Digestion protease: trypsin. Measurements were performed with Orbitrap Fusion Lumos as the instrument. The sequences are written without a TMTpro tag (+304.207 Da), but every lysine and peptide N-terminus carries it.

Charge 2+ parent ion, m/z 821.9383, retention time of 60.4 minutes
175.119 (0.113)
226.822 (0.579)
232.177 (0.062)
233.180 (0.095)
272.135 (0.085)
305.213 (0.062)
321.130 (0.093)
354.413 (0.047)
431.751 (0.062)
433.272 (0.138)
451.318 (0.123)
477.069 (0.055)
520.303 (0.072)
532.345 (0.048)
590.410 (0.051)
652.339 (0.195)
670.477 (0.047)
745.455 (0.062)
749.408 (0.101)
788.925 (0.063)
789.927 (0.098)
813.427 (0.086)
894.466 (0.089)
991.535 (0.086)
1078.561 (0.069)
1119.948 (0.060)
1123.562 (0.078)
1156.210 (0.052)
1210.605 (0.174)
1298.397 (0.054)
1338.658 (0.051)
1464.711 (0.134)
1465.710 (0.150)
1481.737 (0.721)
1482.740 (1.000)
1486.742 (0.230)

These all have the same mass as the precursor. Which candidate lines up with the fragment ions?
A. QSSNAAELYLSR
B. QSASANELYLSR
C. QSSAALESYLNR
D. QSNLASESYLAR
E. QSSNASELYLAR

C, that is, QSSAALESYLNR.

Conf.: 0.99
Marked peaks:
175.12 → y1
272.14 → y2-NH3
305.21 → intact tag
433.27 → b1
520.30 → b2
652.34 → y5
749.41 → b5
813.43 → parent-NH3++
894.47 → y7
991.54 → b7
1078.56 → b8
1123.56 → y10
1210.61 → y11